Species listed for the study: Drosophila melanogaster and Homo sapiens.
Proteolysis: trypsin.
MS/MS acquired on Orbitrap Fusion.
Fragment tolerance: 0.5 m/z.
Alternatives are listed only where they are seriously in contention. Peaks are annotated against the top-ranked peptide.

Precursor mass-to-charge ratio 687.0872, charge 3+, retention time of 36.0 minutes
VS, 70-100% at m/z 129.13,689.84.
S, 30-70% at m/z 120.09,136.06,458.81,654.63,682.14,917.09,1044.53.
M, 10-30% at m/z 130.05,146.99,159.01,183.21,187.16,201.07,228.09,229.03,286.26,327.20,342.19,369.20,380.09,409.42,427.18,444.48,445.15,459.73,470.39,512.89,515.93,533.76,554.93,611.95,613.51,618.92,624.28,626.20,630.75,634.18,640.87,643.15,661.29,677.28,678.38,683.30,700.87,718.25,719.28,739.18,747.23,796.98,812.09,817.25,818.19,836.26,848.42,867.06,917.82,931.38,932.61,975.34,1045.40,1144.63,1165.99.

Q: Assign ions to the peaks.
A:
mz,ion
201.07,y3^2+
228.09,b2
327.20,b3
458.81,b8^2+
640.87,y11^2+
682.14,b6
683.30,b6 13C
689.84,y12^2+
718.25,y6
719.28,y6 13C
817.25,y7
867.06,y15^2+
931.38,y8
1044.53,y9
1045.40,y9 13C

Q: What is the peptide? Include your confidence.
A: {"VKVELLPHVINVVSMLLR": "confident"}

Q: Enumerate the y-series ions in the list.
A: y3, y6, y7, y8, y9, y11, y12 and y15.

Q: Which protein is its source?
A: Symplekin (Sym, Q8MSU4, Drosophila melanogaster), residues 96 to 113.